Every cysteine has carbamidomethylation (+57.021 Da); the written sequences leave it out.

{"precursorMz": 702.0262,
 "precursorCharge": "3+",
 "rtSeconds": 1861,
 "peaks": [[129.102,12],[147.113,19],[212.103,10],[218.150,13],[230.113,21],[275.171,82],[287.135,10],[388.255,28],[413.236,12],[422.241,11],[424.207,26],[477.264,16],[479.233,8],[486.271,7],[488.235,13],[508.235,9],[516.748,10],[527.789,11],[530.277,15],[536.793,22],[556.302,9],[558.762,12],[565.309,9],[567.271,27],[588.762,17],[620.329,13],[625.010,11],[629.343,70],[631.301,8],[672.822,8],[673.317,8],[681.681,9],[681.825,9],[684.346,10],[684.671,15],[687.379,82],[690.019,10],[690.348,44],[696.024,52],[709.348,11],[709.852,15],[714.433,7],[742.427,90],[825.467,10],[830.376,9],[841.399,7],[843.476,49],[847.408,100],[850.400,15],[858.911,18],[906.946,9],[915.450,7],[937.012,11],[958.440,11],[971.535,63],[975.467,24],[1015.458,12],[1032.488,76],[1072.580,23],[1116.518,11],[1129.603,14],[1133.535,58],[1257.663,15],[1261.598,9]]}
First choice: MREIVLTQTGQCGNQIGAK
Reliability: 99%
Matched intensity: 90%; Observed mass: 2103.057 Da
Peak annotations: y_8 (847.408), b_6 (742.427), y_3 (275.171), y_7 (687.379), y_10 (1032.488), b_5 (629.343), b_8 (971.535), y_11 (1133.535), precursor-H2O³⁺ (696.024), b_7 (843.476), y_4 (388.255), y_11²⁺ (567.271), y_8²⁺ (424.207), y_9 (975.467), b_9 (1072.580), b_9²⁺ (536.793), internal TQ (230.113), y_1 (147.113), b_15²⁺ (858.911), b_8-H2O²⁺ (477.264), b_12²⁺ 13C (709.852), b_4 (530.277), b_11 (1257.663), b_15-NH3²⁺ (850.400), b_10 (1129.603), b_11-H2O²⁺ (620.329), y_2 (218.150), y_9²⁺ (488.235), y_10-NH3 (1015.458), y_1-H2O (129.102), y_11-NH3²⁺ (558.762), b_7-H2O²⁺ (413.236), y_9-NH3 (958.440), b_7²⁺ (422.241), b_9-H2O²⁺ (527.789), b_12²⁺ (709.348), y_11-NH3 (1116.518), internal TQ-H2O (212.103), internal QTG (287.135), b_7-H2O (825.467), y_10²⁺ (516.748), b_10²⁺ (565.309), y_13²⁺ (681.825), y_12 (1261.598), y_10-NH3²⁺ (508.235), b_10-H2O²⁺ (556.302), y_8-NH3 (830.376), b_16-NH3²⁺ (906.946), y_13-NH3²⁺ (673.317), y_12²⁺ (631.301), y_13-H2O²⁺ (672.822), b_8²⁺ (486.271), a_6 (714.433), b_16²⁺ (915.450)

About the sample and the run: The sample: run type: standard. The experiment used HCD for fragmentation. Origin: chemical peptide synthesis.